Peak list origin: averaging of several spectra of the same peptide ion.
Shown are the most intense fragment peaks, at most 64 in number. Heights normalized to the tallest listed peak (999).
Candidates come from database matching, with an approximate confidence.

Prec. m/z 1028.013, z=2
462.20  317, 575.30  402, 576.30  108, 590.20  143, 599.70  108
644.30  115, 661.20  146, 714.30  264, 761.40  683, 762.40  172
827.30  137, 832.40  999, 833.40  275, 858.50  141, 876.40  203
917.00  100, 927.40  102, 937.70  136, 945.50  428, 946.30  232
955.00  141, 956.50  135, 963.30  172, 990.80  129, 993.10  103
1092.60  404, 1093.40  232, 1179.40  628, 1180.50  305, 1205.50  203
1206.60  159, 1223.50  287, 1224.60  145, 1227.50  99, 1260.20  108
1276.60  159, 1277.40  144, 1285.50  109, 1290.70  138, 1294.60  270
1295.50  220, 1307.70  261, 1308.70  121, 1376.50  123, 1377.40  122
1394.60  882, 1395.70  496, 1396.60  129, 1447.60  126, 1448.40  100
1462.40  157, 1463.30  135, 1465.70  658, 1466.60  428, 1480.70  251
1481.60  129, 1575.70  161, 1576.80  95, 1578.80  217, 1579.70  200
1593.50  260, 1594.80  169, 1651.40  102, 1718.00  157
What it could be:
1) YGQQLASQSFIAWLGEEK (confidence 99%)
Mods: none; Elemental formula: C94H139N23O29; Explained intensity: 73%; Bonds covered: 11 of 17; Protein: Phosphomannomutase (pmm1, Q9UTJ2); Position in protein: 88-105; Order taken from the database: Y1-Q4, G15-K18
Peaks accounted for: y(4) (462.20) | y(5) (575.30) | y(5) M+1 (576.30) | b(5) (590.20) | b(6)-17 (644.30) | b(6) (661.20) | y(6) (761.40) | y(6) M+1 (762.40) | y(7) (832.40) | y(7) M+1 (833.40) | b(8) (876.40) | y(8) (945.50) | b(9) (963.30) | y(9) (1092.60) | y(9) M+1 (1093.40) | y(10) (1179.40) | y(10) M+1 (1180.50) | b(11)-18 (1205.50) | b(11) (1223.50) | b(11) M+1 (1224.60) | b(12)-18 (1276.60) | b(12)-18 M+1 (1277.40) | b(12) (1294.60) | b(12) M+1 (1295.50) | y(11) (1307.70) | y(11) M+1 (1308.70) | y(12) (1394.60) | y(12) M+1 (1395.70) | y(13) (1465.70) | y(13) M+1 (1466.60) | b(13) (1480.70) | b(13) M+1 (1481.60) | b(14)-18 (1575.70) | y(14) (1578.80) | y(14) M+1 (1579.70)

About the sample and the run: Taxon: Schizosaccharomyces pombe. Fragmented by CID. Fragments were measured at unit resolution, so match them within 0.5 m/z.